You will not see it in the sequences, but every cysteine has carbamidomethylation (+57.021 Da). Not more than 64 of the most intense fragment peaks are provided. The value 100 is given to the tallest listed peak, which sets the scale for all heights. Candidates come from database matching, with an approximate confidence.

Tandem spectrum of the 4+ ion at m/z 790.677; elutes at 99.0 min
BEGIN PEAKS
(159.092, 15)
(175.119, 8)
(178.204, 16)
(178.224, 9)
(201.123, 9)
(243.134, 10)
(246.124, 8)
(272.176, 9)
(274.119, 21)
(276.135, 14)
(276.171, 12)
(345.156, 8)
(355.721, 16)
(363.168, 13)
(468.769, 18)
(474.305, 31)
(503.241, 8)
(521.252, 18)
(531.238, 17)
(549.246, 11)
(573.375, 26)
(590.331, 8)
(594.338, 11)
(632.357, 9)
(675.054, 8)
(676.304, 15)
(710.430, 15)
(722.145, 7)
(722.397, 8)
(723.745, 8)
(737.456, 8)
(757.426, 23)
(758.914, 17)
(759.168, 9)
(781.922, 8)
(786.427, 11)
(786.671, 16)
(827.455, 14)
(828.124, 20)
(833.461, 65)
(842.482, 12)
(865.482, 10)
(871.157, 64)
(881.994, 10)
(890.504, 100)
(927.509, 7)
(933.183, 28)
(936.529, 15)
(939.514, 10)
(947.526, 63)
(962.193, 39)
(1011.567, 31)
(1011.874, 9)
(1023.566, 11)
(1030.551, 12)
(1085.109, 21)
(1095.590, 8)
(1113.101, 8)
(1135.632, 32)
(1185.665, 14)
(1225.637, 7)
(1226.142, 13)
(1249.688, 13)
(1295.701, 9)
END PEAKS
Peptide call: AGFSWIEVTFKNPPVRVHASPEHVVVTR
Estimated confidence: secure
Backbone bonds with an ion: 16 of 27
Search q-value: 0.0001
Observed mass: 3158.679 Da
Stretches of unproven order: A1-F3, E7-V8, P13-A19, P21-E22
Identified fragments: y1 175.119 | y2 276.171 | y4 474.305 | y5 573.375 | y6 710.430 | y6²⁺ 355.721 | y8 936.529 | y8²⁺ 468.769 | y9 1023.566 | y16²⁺ 890.504 | y17²⁺ 947.526 | y18²⁺ 1011.567 | y19²⁺ 1085.109 | y19³⁺ 723.745 | y20²⁺ 1135.632 | y20³⁺ 757.426 | y22²⁺ 1249.688 | y22³⁺ 833.461 | y23³⁺ 871.157 | y24³⁺ 933.183 | b3 276.135 | b4 363.168 | b5 549.246 | b22²⁺ 1225.637 | y16-NH3²⁺ 881.994 | b4-H2O 345.156 | b5-H2O 531.238 | a5 521.252 | precursor-NH3⁴⁺ 786.427 | VT internal 201.123 | IE internal 243.134 | SW-CO internal 246.124 | SW internal 274.119 | immonium W 159.092 | precursor-NH3⁴⁺ iso1 786.671 | b22²⁺ iso1 1226.142

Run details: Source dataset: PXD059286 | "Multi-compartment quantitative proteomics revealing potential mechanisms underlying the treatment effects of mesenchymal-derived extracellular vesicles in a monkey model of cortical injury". The origin of the sample is Macaca mulatta. Sample details: material: depleted plasma; health: cortical injury of primary motor cortex; time: 14 days after injury (before second infusion). Digested with trypsin. Data were collected with HCD fragmentation on Orbitrap Fusion Lumos.